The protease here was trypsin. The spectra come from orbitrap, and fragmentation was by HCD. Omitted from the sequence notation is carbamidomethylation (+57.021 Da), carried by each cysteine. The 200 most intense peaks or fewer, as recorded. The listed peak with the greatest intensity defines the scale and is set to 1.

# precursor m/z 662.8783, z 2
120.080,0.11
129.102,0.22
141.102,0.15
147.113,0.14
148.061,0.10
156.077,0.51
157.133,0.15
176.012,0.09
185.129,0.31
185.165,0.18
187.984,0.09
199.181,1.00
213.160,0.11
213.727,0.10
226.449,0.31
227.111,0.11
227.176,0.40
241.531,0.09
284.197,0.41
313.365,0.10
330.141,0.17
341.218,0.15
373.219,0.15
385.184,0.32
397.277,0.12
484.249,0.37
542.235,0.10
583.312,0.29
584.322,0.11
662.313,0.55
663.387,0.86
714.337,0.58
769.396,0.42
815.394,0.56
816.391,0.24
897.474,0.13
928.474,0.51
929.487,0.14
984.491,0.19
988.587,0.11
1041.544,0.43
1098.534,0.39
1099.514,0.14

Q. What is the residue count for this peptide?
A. 12 residues in total.

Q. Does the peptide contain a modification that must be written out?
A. No, none.

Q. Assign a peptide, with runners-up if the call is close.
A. IAVLITPEDTPR [confident]

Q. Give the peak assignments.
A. 157.133: a2; 185.129: b2; 284.197: b3; 373.219: y3; 397.277: b4; 714.337: y6; 815.394: y7; 816.391: y7 isotope; 928.474: y8; 1041.544: y9

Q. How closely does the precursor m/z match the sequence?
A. Calculated m/z: 662.8772; error: +1.7 ppm.